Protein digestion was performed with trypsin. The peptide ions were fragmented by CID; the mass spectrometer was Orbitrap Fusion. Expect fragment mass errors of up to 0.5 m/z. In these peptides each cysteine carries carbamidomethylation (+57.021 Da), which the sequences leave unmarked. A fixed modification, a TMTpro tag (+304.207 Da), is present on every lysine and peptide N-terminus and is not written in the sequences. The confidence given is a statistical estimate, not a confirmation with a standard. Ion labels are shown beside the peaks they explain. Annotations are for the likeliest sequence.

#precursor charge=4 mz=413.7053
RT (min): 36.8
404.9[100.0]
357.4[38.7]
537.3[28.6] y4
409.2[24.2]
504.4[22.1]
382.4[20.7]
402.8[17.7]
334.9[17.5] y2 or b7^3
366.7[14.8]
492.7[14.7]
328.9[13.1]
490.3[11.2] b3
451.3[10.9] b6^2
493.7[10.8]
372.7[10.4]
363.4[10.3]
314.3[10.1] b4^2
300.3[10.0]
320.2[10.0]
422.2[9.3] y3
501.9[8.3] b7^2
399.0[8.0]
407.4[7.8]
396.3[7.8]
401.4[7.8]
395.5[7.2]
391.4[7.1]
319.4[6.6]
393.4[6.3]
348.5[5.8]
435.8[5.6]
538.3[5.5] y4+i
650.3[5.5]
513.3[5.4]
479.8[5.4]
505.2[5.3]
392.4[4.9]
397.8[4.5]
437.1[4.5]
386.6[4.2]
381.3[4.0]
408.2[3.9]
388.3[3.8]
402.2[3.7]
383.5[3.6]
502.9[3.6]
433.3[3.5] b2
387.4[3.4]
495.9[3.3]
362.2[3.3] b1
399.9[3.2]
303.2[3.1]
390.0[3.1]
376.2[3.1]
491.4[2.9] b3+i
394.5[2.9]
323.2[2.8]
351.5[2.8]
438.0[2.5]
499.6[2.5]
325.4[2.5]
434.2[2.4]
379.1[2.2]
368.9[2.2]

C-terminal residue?
That is arginine (R).

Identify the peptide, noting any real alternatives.
GAGHHHTLDSCR [99%]

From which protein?
Desmocollin-2 (DSC2, Q02487), residues 799 to 810 (other genes whose proteins hold it: 1).

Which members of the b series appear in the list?
b1, b2, b3, b4, b6 and b7.